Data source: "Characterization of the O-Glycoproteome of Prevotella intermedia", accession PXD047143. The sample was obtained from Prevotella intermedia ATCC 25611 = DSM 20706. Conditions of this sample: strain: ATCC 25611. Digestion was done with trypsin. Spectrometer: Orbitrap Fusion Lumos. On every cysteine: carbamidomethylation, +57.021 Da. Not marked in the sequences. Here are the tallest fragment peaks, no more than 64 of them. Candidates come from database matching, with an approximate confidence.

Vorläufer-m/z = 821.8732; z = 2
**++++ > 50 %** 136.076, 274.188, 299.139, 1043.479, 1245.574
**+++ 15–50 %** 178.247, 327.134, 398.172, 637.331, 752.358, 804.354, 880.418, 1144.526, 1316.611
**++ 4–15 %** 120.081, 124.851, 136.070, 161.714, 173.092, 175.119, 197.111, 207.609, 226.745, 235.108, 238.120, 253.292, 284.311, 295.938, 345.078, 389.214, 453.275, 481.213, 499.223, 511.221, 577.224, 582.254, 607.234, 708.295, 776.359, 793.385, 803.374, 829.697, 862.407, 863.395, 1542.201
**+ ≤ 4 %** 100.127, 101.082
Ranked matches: {"YYATTYQDFTDVR": "99%"}
Modifications: none
Molecular formula: C75H103N17O25
Bonds covered: 10 of 12
Stretches of unproven order: F9-T10
Identified fragments: {"175.12": "y1 +R", "274.19": "y2 +V", "389.21": "y3 +D", "637.33": "y5 +FT", "752.36": "y6 +D", "880.42": "y7 +Q", "1043.48": "y8 +Y", "1144.53": "y9 +T", "1245.57": "y10 +T", "1316.61": "y11 +A", "327.13": "b2 +YY", "398.17": "b3 +A", "499.22": "b4 +T", "862.41": "y7-H2O", "863.40": "y7-NH3", "481.21": "b4-H2O", "582.25": "b5-H2O", "299.14": "a2", "173.09": "int AT", "235.11": "int YA", "120.08": "imm F", "136.08": "imm Y"}